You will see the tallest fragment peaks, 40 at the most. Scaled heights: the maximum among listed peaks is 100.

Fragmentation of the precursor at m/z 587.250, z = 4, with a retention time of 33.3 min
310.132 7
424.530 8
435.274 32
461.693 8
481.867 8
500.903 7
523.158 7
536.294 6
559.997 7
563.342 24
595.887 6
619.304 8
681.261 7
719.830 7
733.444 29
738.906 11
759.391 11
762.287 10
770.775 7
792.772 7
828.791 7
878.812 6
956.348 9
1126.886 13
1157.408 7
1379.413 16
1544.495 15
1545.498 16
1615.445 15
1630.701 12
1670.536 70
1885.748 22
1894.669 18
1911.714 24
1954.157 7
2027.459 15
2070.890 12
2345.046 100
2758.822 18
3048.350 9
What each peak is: no assignments
Possible peptides: no confident match

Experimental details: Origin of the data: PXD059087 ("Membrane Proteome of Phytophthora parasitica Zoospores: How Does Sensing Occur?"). The sample derives from Phytophthora nicotianae. Sample conditions: material: zoospore flagella membrane fraction; time: zoospore stage; medium: V8 liquid medium, then 2% water agar for 7 days, zoospores released in water; extract: membrane-enriched (Mem-PER), SDS-PAGE gel band in-gel tryptic digest. The proteins were cleaved with trypsin. Acquisition instrument: timsTOF Pro.